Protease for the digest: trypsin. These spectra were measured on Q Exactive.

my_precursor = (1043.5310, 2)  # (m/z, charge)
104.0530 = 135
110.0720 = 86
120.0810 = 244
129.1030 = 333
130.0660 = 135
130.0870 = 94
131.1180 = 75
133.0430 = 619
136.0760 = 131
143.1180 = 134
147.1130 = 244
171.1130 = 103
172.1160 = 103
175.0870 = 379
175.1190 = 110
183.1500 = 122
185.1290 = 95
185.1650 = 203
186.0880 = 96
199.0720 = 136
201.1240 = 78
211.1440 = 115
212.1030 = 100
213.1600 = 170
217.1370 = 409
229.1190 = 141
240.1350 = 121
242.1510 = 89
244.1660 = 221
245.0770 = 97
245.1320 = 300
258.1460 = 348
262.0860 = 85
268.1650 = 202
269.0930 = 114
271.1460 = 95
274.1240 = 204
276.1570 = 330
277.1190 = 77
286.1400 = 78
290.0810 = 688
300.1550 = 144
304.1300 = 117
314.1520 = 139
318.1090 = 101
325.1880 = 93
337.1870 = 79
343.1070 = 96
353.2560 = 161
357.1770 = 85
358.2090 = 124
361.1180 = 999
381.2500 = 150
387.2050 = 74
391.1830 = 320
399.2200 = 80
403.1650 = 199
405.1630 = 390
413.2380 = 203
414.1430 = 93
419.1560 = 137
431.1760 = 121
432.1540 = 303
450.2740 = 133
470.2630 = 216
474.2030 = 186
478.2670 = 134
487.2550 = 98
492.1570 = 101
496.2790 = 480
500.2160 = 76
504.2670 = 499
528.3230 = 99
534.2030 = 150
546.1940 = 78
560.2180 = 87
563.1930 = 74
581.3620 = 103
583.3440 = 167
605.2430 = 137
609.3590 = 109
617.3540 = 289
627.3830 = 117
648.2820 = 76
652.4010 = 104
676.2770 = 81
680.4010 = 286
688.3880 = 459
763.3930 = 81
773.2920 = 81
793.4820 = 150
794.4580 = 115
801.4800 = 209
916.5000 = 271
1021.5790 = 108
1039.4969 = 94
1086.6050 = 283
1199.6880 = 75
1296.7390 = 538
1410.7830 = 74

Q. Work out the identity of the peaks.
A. 104.0530 is M immonium; 129.1030 is y1-H2O; 130.0870 is y1-NH3; 133.0430 is C(cam) immonium; 147.1130 is y1; 217.1370 is a2; 245.1320 is b2; 258.1460 is y2-H2O; 268.1650 is int PLG; 276.1570 is y2; 286.1400 is int GID; 300.1550 is int DIA; 325.1880 is int NPL; 343.1070 is int C(+57.02)EA-H2O; 361.1180 is int C(+57.02)EA; 381.2500 is int PLGI; 391.1830 is y3; 403.1650 is int LC(+57.02)E; 405.1630 is b3; 413.2380 is int IDIA; 432.1540 is int C(+57.02)EAA; 474.2030 is int LC(+57.02)EA; 496.2790 is int PLGID; 504.2670 is y4; 534.2030 is b4; 605.2430 is b5; 609.3590 is int PLGIDI; 617.3540 is y5; 648.2820 is a6; 676.2770 is b6; 688.3880 is y6; 773.2920 is b7-NH3; 801.4800 is y7; 916.5000 is y8; 1086.6050 is y10; 1199.6880 is y11; 1296.7390 is y12; 1410.7830 is y13

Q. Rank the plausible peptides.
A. MLC(+57.02)EAANPLGIDIAILDEK - 0.99

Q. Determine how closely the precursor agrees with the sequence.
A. The calculated m/z comes out at 1043.5316, for an error of -0.6 ppm.

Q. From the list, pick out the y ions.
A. y1, y2, y3, y4, y5, y6, y7, y8, y10, y11, y12 and y13.

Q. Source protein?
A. Phosphoribosylaminoimidazole carboxylase (NCU03194, Q7SGX5), residues 28 to 46.